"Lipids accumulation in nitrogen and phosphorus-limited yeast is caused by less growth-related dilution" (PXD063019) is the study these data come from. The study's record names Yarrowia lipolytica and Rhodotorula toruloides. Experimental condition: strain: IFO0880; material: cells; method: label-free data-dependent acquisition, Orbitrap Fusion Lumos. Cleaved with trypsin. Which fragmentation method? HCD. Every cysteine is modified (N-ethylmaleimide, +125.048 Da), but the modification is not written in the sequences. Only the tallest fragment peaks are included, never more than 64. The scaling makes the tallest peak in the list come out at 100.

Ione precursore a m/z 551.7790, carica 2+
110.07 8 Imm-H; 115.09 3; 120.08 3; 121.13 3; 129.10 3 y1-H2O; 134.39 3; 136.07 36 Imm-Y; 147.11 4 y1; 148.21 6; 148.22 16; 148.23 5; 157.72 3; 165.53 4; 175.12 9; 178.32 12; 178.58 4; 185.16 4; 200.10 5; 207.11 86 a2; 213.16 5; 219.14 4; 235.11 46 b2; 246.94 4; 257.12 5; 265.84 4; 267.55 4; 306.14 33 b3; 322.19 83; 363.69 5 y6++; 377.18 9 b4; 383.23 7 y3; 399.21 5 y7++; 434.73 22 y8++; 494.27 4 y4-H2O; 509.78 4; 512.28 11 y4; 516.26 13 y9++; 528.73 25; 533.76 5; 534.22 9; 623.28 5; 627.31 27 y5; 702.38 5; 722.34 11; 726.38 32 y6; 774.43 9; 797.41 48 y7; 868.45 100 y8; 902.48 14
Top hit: AYAAVDEHVK
P(correct): 99%
PTMs: none
Calculated mass: 1101.5455 Da
Cleavages seen: 8 of 9
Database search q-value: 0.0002
Measured neutral mass: 1101.543 Da
Specificity: one end was not made by the enzyme
Residues the ladder does not order: H8-V9